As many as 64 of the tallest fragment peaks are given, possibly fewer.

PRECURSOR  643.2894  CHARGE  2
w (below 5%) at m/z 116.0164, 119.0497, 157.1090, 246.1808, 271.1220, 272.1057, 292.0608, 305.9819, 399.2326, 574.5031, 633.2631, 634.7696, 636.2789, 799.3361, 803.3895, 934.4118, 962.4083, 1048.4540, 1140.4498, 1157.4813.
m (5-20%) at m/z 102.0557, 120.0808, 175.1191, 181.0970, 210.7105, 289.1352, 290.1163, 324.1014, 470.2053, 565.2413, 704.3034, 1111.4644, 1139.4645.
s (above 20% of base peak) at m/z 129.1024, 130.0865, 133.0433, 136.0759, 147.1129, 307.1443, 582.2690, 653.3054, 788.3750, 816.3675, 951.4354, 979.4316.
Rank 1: RYFDAYYC(cam)K
P(correct): 99%
Modifications: carbamidomethylation on C8
Elemental formula: C60H80N14O16S
Monoisotopic mass: 1284.5597 Da
Cleavages seen: 6 of 8
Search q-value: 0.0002
Species: Clostridioides difficile
Observed mass: 1284.564 Da
Order not shown by the fragments: Y2-D4
Peak assignments:
y1 +K	147.11
y2 +C(cam)	307.14
y3 +Y	470.21
y4 +Y	633.26
y5 +A	704.30
y8^2+ +YFD	565.24
b4	582.27
b5 +A	653.31
b6 +Y	816.37
b7 +Y	979.43
b8 +C(cam)	1139.46
y1-H2O	129.10
y1-NH3	130.09
y2-H2O	289.14
y2-NH3	290.12
y8-H2O	1111.46
b5-NH3	636.28
b6-NH3	799.34
b7-NH3	962.41
a6	788.38
a7	951.44
p-NH3^2+	634.77
internal YC(cam)	324.10
F immonium	120.08
C(cam) immonium	133.04
Y immonium	136.08

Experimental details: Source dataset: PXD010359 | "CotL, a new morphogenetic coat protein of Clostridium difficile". The sample originates from Clostridioides difficile 630. The proteins underwent trypsin digestion. Instrument used: Q Exactive HF. Fragmentation used: HCD.